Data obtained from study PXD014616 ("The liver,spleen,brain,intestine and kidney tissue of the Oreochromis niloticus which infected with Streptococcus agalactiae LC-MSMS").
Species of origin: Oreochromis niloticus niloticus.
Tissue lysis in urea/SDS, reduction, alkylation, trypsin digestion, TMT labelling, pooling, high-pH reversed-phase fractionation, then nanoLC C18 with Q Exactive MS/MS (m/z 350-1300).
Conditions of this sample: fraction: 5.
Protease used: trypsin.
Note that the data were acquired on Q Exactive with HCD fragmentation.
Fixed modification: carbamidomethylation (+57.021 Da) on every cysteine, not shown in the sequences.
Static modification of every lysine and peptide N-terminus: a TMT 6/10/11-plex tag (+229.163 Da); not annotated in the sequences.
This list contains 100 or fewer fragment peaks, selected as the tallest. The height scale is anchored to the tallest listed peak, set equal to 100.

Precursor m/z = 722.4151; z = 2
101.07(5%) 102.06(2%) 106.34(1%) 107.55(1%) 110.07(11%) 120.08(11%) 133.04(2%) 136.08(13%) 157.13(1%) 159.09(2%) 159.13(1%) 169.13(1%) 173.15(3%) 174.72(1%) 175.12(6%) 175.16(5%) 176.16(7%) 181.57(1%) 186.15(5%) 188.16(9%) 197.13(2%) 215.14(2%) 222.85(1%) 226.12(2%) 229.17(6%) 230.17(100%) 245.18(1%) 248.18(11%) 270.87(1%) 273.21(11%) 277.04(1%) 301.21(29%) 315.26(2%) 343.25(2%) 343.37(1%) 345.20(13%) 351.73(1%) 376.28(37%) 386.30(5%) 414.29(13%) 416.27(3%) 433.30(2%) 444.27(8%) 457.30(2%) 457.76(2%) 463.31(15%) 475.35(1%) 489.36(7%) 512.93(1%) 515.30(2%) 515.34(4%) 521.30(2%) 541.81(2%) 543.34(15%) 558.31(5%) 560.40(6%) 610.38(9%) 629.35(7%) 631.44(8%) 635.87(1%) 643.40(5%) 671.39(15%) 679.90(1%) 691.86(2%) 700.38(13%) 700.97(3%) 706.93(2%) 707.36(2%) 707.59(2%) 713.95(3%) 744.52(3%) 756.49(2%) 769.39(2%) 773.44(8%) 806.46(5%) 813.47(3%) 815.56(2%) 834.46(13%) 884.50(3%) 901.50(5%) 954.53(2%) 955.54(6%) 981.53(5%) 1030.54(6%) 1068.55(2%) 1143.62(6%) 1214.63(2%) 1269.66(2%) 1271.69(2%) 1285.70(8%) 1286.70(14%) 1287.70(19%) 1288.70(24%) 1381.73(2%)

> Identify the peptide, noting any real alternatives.
ALEQYFSK
P(correct): 0.99

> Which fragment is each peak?
intact tag = 230.17, y1 = 376.28, b1 = 301.21, y2 = 463.31, b3 = 543.34, b4 = 671.39, b5 = 834.46, b2 = 414.29, imm(Y) = 136.08, a1 = 273.21, imm(F) = 120.08, y3 = 610.38, y4 = 773.44, y6 = 1030.54, y7 = 1143.62, a2 = 386.30, y5 = 901.50, a5 = 806.46, imm(Q) = 101.07, a4 = 643.40, b6 = 981.53, a3 = 515.34, imm(E) = 102.06
Likely co-fragmented peptide: DVNAAIAAIK/2 at m/z 722.45, with b2 = 444.27, y2 = 489.36, b3 = 558.31, y3 = 560.40, b4 = 629.35, y4 = 631.44, b5 = 700.38, y5 = 744.52, b6 = 813.47, y6 = 815.56, b7 = 884.50, b8 = 955.54